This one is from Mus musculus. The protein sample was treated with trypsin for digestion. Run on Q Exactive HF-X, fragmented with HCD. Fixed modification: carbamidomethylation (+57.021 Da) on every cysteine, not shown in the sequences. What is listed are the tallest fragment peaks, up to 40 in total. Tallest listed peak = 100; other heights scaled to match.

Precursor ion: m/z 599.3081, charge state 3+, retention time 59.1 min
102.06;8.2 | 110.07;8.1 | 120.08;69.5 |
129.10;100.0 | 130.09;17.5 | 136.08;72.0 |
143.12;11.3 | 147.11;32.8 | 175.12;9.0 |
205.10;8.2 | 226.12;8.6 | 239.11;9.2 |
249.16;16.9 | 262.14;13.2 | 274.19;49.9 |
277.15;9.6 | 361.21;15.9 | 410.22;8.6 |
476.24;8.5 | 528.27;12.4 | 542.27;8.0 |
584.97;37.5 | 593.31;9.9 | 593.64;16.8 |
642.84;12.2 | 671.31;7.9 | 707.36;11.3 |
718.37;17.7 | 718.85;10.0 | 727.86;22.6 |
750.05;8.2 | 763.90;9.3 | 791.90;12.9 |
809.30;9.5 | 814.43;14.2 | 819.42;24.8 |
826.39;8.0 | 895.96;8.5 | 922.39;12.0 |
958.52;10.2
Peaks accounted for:
147.11: y1 +K
262.14: y2 +D
361.21: y3 +V
476.24: y4 +D
718.37: y6 +NK
819.42: y7 +T
410.22: y7(2+)
542.27: y9(2+) +TY
671.31: y11(2+) +EE
727.86: y12(2+) +L
791.90: y13(2+) +K
528.27: y13(3+)
814.43: b7
129.10: y1-18
130.09: y1-17
718.85: y12-18(2+)
593.31: precursor-18(3+)
593.64: precursor-17(3+)
102.06: E immonium
136.08: Y immonium
Leading candidate: [Carbamyl]-GLKLEETYTNKDVDK, probability 0.80; or something else, probability 0.20